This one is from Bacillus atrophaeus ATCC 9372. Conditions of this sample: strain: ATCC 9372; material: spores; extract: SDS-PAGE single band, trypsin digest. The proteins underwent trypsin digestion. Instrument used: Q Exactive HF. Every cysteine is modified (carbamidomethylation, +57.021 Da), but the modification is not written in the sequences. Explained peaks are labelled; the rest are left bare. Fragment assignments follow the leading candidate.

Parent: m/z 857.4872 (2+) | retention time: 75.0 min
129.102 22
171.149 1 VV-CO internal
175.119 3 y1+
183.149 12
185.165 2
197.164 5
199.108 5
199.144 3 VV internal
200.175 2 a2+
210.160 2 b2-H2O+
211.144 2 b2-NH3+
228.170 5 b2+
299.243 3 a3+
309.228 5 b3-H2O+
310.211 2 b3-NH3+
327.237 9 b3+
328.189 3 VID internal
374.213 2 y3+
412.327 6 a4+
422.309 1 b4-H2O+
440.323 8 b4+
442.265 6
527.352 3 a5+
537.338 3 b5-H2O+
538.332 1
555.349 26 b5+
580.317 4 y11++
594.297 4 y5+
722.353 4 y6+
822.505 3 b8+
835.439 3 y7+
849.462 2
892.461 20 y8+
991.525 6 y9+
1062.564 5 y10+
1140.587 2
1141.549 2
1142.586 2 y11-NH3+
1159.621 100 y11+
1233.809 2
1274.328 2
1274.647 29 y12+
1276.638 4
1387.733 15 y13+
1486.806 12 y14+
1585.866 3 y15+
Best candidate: KVVIDPAVGLQGYQAR
Match probability: 0.99
Modified residues: none
Formula: C77H128N22O22
Calculated monoisotopic mass: 1712.9574 Da
Error: +1.5 ppm
Matched intensity: 82%
Bonds covered: 13 of 15
Taxon: Bacillus atrophaeus
Observed mass: 1712.960 Da
Residues whose order the peaks leave open: G12-Y13, Q14-A15